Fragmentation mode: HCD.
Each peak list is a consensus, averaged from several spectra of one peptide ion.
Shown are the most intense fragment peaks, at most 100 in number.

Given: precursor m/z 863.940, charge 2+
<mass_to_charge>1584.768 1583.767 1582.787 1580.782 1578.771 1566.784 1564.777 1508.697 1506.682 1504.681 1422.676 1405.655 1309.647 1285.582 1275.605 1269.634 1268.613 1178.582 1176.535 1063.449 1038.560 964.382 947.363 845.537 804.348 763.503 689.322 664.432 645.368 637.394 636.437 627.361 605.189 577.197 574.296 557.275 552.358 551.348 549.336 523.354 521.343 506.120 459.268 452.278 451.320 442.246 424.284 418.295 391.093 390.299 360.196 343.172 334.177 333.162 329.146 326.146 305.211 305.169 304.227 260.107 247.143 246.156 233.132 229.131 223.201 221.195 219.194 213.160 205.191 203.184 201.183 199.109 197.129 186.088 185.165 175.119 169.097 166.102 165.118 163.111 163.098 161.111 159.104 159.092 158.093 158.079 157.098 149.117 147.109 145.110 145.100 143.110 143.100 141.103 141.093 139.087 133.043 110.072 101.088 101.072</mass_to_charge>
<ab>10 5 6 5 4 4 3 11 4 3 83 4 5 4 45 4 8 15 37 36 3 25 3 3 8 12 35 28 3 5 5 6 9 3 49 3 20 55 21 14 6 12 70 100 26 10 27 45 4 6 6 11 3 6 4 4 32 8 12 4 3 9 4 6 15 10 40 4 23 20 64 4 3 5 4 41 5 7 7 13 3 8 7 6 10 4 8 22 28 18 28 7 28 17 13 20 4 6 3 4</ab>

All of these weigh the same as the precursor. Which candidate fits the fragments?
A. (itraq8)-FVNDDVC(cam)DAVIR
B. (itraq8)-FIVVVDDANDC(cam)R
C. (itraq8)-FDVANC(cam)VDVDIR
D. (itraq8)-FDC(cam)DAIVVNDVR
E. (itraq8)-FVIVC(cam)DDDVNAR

E fits best.

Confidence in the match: very strong, 99%
Annotated peaks: [(133.043, "immonium C(cam)"), (158.093, "y1-NH3"), (175.119, "y1"), (185.165, "int VI-CO"), (186.088, "int NA"), (213.160, "int VI"), (229.131, "y2-NH3"), (246.156, "y2"), (260.107, "int VC(cam)"), (305.211, "whole tag"), (329.146, "int DVN"), (343.172, "y3-NH3"), (360.196, "y3"), (391.093, "int C(cam)DD"), (424.284, "a1"), (442.246, "y4-NH3"), (452.278, "b1"), (459.268, "y4"), (506.120, "int C(cam)DDD"), (523.354, "a2"), (551.348, "b2"), (552.358, "b2 iso1"), (574.296, "y5"), (636.437, "a3"), (664.432, "b3"), (689.322, "y6"), (763.503, "b4"), (804.348, "y7"), (964.382, "y8"), (1038.560, "b6"), (1063.449, "y9"), (1176.535, "y10"), (1268.613, "b8"), (1269.634, "b8 iso1"), (1275.605, "y11")]